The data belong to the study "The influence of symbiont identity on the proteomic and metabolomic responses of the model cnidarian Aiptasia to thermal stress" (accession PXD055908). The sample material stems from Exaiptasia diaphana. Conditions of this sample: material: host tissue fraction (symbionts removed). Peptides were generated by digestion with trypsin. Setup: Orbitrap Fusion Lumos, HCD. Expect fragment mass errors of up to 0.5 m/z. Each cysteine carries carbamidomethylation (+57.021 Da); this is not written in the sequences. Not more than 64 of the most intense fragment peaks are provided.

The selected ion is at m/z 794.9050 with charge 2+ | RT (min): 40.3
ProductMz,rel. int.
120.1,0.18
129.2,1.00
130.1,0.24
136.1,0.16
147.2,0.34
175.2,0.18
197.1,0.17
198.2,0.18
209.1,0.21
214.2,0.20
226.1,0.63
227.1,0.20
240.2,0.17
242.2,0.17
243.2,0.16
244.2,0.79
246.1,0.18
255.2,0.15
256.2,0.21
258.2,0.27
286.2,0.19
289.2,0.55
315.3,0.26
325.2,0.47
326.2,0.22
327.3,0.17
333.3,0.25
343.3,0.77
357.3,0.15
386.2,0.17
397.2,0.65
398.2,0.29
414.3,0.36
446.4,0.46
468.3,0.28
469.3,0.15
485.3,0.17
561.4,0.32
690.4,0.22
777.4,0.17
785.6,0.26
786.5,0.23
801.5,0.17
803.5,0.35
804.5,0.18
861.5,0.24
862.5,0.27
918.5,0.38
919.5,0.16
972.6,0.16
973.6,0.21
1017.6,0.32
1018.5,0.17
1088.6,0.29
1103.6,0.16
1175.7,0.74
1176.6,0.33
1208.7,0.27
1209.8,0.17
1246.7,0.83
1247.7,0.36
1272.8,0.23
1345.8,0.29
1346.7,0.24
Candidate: DKVASAVDIEDLGEK, 99%
Modifications: none
Formula: C67H113N17O27
Calculated monoisotopic mass: 1587.7992 Da
Precursor error: -2.3 ppm
Bond coverage: 12 of 14
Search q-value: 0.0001
Neutral mass: 1587.795 Da
Order taken from the database: D1-K2, G13-E14
Matched peaks: 147.2 [y(1)], 333.3 [y(3)], 446.4 [y(4)], 561.4 [y(5)], 690.4 [y(6)], 803.5 [y(7)], 918.5 [y(8)], 1017.6 [y(9)], 1088.6 [y(10)], 1175.7 [y(11)], 1246.7 [y(12)], 1345.8 [y(13)], 244.2 [b(2)], 343.3 [b(3)], 414.3 [b(4)], 129.2 [y(1)-18], 258.2 [y(2)-18], 226.1 [b(2)-18], 325.2 [b(3)-18], 397.2 [b(4)-17], 315.3 [a(3)], 386.2 [a(4)], 804.5 [y(7) isotope], 919.5 [y(8) isotope], 1018.5 [y(9) isotope], 1176.6 [y(11) isotope], 1247.7 [y(12) isotope], 1346.7 [y(13) isotope]